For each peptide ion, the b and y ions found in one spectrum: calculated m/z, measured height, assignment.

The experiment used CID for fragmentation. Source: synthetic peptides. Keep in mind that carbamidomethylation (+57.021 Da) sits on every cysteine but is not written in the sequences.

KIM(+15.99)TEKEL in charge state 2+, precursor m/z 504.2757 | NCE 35
* 438.728 : 999 (b7 2+)
* 747.407 : 490 (b6)
* 619.330 : 340 (y5)
* 389.239 : 220 (y3)
* 766.365 : 200 (y6)
* 879.449 : 170 (y7)
* 261.145 : 60 (y2)
* 440.228 : 60 (y7 2+)
* 242.186 : 40 (b2)
* 490.269 : 40 (b4)
* 374.207 : 30 (b6 2+)
* 876.450 : 30 (b7)
* 383.686 : 20 (y6 2+)
* 518.282 : 10 (y4)

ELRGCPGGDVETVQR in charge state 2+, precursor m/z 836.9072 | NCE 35
* 772.386 : 999 (y14 2+)
* 731.405 : 908 (y6)
* 942.410 : 704 (b9)
* 1057.527 : 295 (y10)
* 503.294 : 204 (y4)
* 1274.579 : 204 (y12)
* 1170.521 : 159 (b11)
* 616.287 : 114 (b5)
* 715.844 : 114 (y13 2+)
* 1498.695 : 91 (b14)
* 399.235 : 68 (b3)
* 1041.478 : 68 (b10)
* 1370.637 : 68 (b13)
* 385.684 : 45 (b7 2+)
* 632.336 : 45 (y5)
* 636.288 : 45 (b12 2+)
* 637.793 : 45 (y12 2+)
* 749.851 : 45 (b14 2+)
* 770.361 : 45 (b7)
* 846.432 : 45 (y7)
* 303.178 : 23 (y2)
* 402.246 : 23 (y3)
* 529.267 : 23 (y10 2+)
* 903.453 : 23 (y8)
* 960.474 : 23 (y9)
* 1217.558 : 23 (y11)
* 1271.568 : 23 (b12)

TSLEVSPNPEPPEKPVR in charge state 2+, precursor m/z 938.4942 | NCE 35
* 822.483 : 999 (y7)
* 1259.674 : 679 (y11)
* 1048.579 : 350 (y9)
* 1346.706 : 310 (y12)
* 1054.505 : 170 (b10)
* 673.857 : 140 (y12 2+)
* 499.335 : 130 (y4)
* 630.341 : 100 (y11 2+)
* 723.391 : 90 (y13 2+)
* 371.240 : 70 (y3)
* 844.454 : 70 (y15 2+)
* 524.793 : 60 (y9 2+)
* 725.430 : 60 (y6)
* 1162.621 : 60 (y10)
* 1445.775 : 60 (y13)
* 787.912 : 50 (y14 2+)
* 431.214 : 40 (b4)
* 581.814 : 40 (y10 2+)
* 1377.653 : 40 (b13)
* 617.314 : 30 (b6)
* 828.410 : 30 (b8)
* 530.282 : 20 (b5)
* 951.526 : 20 (y8)
* 1701.869 : 20 (b16)
* 628.378 : 10 (y5)
* 714.367 : 10 (b7)
* 887.970 : 10 (y16 2+)
* 1505.748 : 10 (b14)